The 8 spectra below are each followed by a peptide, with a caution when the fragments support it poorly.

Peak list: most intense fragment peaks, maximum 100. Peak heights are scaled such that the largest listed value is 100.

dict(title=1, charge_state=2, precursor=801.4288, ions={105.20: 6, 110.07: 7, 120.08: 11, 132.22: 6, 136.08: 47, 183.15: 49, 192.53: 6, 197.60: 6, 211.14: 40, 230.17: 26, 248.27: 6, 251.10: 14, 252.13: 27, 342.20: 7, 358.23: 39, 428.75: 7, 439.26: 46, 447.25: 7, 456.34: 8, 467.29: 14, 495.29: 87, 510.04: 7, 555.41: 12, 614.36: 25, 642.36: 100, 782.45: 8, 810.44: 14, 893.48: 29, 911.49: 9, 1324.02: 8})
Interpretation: [TMT6plex]-QHFPATPLLDYA (60%)
Fragment matches: 642.36 (b3), 495.29 (b2), 183.15 (int. PL-28), 136.08 (imm(Y)), 439.26 (int. PLLD), 211.14 (int. PL), 358.23 (b1), 893.48 (b6-18), 230.17 (cleaved tag), 614.36 (a3), 810.44 (b5), 467.29 (a2), 120.08 (imm(F)), 911.49 (b6), 782.45 (a5), 110.07 (imm(H)), 447.25 (b6-18^2)

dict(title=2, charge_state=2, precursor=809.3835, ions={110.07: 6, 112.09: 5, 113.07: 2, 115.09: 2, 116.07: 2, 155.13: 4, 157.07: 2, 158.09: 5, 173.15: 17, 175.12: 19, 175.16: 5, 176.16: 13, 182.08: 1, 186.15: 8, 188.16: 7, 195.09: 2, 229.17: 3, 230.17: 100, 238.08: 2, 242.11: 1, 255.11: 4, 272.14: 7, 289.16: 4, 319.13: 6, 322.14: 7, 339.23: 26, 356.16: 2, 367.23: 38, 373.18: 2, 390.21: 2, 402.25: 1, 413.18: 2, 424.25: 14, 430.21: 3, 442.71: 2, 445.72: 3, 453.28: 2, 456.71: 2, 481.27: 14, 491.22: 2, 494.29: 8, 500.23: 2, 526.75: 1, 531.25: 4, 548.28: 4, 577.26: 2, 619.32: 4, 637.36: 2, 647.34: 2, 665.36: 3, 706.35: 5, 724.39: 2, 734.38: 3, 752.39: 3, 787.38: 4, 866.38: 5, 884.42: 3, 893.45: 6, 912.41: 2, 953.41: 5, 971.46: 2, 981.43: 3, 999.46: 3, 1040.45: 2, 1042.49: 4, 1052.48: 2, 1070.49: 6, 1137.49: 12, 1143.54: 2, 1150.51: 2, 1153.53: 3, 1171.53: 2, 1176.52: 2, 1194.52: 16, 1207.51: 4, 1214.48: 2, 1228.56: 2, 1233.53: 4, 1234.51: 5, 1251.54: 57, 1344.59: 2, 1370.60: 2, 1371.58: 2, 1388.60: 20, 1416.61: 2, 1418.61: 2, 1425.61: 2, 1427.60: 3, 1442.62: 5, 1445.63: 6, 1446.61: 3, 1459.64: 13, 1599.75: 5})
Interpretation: [TMT6plex]-HGGPSSC[Carbamidomethyl]SATGTNR (99%)
PTMs: a TMT 6/10/11-plex tag on the N-terminus and carbamidomethylation on C7 | Matched intensity: 69% | From protein: Protease 1 (P15636) | Taxon: Achromobacter lyticus | Specificity: one end was not made by the enzyme
Fragment matches: 230.17 (cleaved tag), 1251.54 (y13), 367.23 (b1), 339.23 (a1), 175.12 (y1), 1194.52 (y12), 481.27 (b3), 424.25 (b2), 1137.49 (y11), 272.14 (y2-17), 1070.49 (b9), 110.07 (imm(H)), 1234.51 (y13-17), 866.38 (y8), 112.09 (imm(R-17)), 158.09 (y1-17), 953.41 (y9), 706.35 (y7), 619.32 (y6), 1042.49 (a9), 548.28 (y5), 1233.53 (y13-18), 531.25 (y5-17), 289.16 (y2), 999.46 (b8), 665.36 (b5), 430.21 (y4-17), 752.39 (b6), 1153.53 (b10-18), 884.42 (a7), 734.38 (b6-18), 453.28 (a3), 912.41 (b7), 373.18 (y3-17), 647.34 (b5-18), 637.36 (a5), 971.46 (a8), 577.26 (b10-18^2), 1171.53 (b10), 1228.56 (b11), 1040.45 (y10), 500.23 (b8^2), 491.22 (b8-18^2), 724.39 (a6), 456.71 (b7^2), 1052.48 (b9-18), 390.21 (y3), 1143.54 (a10), 242.11 (int. GPS), 526.75 (b9-18^2)

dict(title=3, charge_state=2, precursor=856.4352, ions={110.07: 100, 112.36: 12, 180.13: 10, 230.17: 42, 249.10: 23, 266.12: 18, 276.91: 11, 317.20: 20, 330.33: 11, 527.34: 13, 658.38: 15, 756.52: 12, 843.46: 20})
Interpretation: [TMT6plex]-SPIMQGNTEQHQL (85%)
PTMs: a TMT 6/10/11-plex tag on the N-terminus | Matched intensity: 74% | From protein: Cyclin-dependent kinase 9 (CDK9, P50750) | Taxon: Homo sapiens | Specificity: one end was not made by the enzyme
Fragment matches: 110.07 (imm(H)), 230.17 (cleaved tag), 317.20 (b1), 843.46 (b6), 266.12 (int. QH), 658.38 (b4), 527.34 (b3)

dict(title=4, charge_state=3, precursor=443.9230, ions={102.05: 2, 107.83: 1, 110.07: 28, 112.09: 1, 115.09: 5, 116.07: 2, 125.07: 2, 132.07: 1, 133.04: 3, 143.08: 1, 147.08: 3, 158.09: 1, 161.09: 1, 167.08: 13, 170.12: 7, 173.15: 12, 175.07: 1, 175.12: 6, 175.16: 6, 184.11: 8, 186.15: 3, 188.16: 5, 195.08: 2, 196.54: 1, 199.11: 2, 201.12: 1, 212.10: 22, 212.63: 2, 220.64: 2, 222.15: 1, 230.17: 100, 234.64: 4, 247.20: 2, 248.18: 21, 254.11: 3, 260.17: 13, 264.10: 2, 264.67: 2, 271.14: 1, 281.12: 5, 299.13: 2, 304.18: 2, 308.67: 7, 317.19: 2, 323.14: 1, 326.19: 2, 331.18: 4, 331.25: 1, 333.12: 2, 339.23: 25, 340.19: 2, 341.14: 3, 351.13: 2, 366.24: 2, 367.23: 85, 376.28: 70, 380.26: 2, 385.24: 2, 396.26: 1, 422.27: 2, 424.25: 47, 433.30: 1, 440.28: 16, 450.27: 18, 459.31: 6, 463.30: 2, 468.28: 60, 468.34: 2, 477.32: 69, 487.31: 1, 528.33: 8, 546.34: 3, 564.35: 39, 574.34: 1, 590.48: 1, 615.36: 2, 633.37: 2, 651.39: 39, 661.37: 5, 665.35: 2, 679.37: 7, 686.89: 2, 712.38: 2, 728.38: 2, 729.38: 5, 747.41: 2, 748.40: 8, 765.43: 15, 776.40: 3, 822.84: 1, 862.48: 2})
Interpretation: [TMT6plex]-HTPNSSTK[TMT6plex] (99%)
PTMs: a TMT 6/10/11-plex tag on the N-terminus and a TMT 6/10/11-plex tag on K8 | Matched intensity: 72% | From protein: Focal adhesion kinase 1 (PTK2, Q05397) | Taxon: Homo sapiens | Specificity: one end was not made by the enzyme
Fragment matches: 230.17 (cleaved tag), 367.23 (b1), 376.28 (y1), 477.32 (y2), 468.28 (b2), 651.39 (y4), 564.35 (y3), 110.07 (imm(H)), 339.23 (a1), 212.10 (int. PN), 450.27 (b2-18), 440.28 (a2), 765.43 (y5), 184.11 (int. PN-28), 679.37 (b4), 459.31 (y2-18), 281.12 (int. PNS-18), 661.37 (b4-18), 234.64 (b2^2), 331.18 (b4-18^2), 546.34 (y3-18), 147.08 (int. SS-28), 199.11 (int. TP), 862.48 (y6), 747.41 (y5-18), 340.19 (b4^2), 633.37 (y4-18), 299.13 (int. PNS), 317.19 (y4-18^2), 175.07 (int. SS)

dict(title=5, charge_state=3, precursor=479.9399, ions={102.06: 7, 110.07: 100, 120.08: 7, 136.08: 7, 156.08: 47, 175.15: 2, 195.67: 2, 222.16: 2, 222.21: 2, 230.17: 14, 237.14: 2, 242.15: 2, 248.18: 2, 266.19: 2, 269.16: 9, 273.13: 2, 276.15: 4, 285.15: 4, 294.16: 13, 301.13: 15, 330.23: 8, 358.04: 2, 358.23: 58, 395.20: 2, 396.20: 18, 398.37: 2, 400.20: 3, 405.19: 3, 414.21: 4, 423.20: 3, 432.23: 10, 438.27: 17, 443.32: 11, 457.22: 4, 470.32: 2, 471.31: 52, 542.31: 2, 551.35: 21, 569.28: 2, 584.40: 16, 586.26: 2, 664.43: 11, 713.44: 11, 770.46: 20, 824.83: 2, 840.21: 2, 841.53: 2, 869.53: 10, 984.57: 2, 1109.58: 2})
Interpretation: [TMT6plex]-QILEGVHYLH (99%)
PTMs: a TMT 6/10/11-plex tag on the N-terminus | Matched intensity: 79% | From protein: Mitogen-activated protein kinase kinase kinase 2 (MAP3K2, Q9Y2U5) | Taxon: Homo sapiens | Specificity: one end was not made by the enzyme
Fragment matches: 110.07 (imm(H)), 358.23 (b1), 471.31 (b2), 156.08 (y1), 770.46 (b5), 584.40 (b3), 301.13 (int. HY), 230.17 (cleaved tag), 294.16 (int. GVH), 713.44 (b4), 443.32 (a2), 432.23 (y3), 869.53 (b6), 269.16 (y2), 330.23 (a1), 136.08 (imm(Y)), 102.06 (imm(E)), 414.21 (y3-18), 285.15 (y4^2), 423.20 (int. EGVH), 400.20 (int. VHY), 841.53 (a6), 273.13 (int. HY-28), 569.28 (y4), 237.14 (int. VH)

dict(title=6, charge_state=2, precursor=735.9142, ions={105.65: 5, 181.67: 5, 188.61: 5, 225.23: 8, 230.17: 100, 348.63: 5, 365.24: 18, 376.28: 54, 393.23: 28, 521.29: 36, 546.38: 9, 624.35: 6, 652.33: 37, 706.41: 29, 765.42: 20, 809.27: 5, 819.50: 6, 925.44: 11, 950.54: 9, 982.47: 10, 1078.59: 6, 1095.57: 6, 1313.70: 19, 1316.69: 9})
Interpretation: [TMT6plex]-YQMLC[Carbamidomethyl]GIK[TMT6plex] (99%)
PTMs: a TMT 6/10/11-plex tag on the N-terminus, carbamidomethylation on C5 and a TMT 6/10/11-plex tag on K8 | Matched intensity: 87% | Specificity: one end was not made by the enzyme
Fragment matches: 230.17 (cleaved tag), 376.28 (y1), 652.33 (b3), 521.29 (b2), 706.41 (y4), 393.23 (b1), 765.42 (b4), 365.24 (a1), 925.44 (b5), 982.47 (b6), 546.38 (y3), 950.54 (y6), 1095.57 (b7), 819.50 (y5), 1078.59 (y7), 624.35 (a3)

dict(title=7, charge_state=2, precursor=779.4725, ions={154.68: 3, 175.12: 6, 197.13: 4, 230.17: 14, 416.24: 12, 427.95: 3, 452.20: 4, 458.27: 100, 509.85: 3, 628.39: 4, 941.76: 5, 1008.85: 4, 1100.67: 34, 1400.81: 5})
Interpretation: [TMT6plex]-ADIVK[TMT6plex]DPVSR (80%)
Fragment matches: 458.27 (y4), 1100.67 (b6), 230.17 (cleaved tag), 416.24 (b2), 175.12 (y1), 197.13 (int. PV), 628.39 (b4)

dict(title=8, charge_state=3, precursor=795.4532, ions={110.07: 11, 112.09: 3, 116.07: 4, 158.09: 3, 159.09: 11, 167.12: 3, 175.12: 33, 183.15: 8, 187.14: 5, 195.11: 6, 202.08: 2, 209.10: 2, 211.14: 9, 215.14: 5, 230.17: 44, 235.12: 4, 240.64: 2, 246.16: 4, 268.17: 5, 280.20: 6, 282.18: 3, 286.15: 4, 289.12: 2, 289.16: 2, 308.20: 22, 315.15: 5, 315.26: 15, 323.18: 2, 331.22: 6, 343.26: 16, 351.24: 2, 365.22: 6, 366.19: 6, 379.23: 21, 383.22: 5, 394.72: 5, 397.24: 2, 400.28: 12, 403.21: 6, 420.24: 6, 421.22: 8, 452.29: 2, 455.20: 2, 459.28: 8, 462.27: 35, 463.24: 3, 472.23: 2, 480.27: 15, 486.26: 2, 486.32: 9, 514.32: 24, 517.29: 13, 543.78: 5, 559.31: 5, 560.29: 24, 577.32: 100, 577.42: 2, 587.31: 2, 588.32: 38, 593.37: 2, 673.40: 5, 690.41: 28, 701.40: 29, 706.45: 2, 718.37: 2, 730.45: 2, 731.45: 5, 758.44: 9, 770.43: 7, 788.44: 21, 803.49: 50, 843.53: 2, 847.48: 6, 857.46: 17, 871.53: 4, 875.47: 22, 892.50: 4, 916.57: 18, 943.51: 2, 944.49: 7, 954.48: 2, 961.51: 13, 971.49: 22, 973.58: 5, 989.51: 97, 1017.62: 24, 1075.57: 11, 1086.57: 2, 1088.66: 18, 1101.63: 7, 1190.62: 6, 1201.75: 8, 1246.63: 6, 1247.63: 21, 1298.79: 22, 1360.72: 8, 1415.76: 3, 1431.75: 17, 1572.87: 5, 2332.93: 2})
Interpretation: [TMT6plex]-TQELSSNPPLATILIPPHAR (99%)
PTMs: a TMT 6/10/11-plex tag on the N-terminus | Matched intensity: 70% | From protein: Glycogen synthase kinase-3 beta (GSK3B, P49841) | Taxon: Homo sapiens | Specificity: one end was not made by the enzyme
Fragment matches: 577.32 (y5), 989.51 (b7), 803.49 (y7), 230.17 (cleaved tag), 588.32 (b3), 175.12 (y1), 701.40 (b4), 690.41 (y6), 560.29 (y5-17), 1017.62 (y9), 308.20 (int. PPL), 1298.79 (y12), 875.47 (b6), 971.49 (b7-18), 788.44 (b5), 379.23 (int. PPLA), 916.57 (y8), 1088.66 (y10), 857.46 (b6-18), 480.27 (y4), 961.51 (a7), 110.07 (imm(H)), 211.14 (int. PL), 1201.75 (y11), 459.28 (b2), 183.15 (int. PL-28), 770.43 (b5-18), 195.11 (int. PP), 403.21 (int. PPHA), 331.22 (b1), 366.19 (y3-17), 847.48 (a6), 215.14 (int. TI), 187.14 (int. TI-28), 383.22 (y3), 246.16 (y2), 235.12 (int. PH), 112.09 (imm(R-17)), 158.09 (y1-17), 463.24 (y4-17), 167.12 (int. PP-28), 282.18 (int. PLA), 209.10 (int. HA), 1086.57 (b8), 202.08 (int. SN), 593.37 (int. PPLATI), 289.16 (y5^2), 289.12 (int. SSN), 240.64 (y4^2)

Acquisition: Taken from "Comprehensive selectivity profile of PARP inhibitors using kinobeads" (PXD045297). Taxon: Homo sapiens. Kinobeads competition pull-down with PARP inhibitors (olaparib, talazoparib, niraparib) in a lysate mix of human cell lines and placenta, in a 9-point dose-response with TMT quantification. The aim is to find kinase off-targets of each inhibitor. Lysate mix (HEK293, K-562, placenta, HepG2) incubated with kinobeads and inhibitor dose series (30 uM start, 5-fold dilution); TMT labelled, no offline fractionation, Orbitrap LC-MS/MS. Digest: trypsin.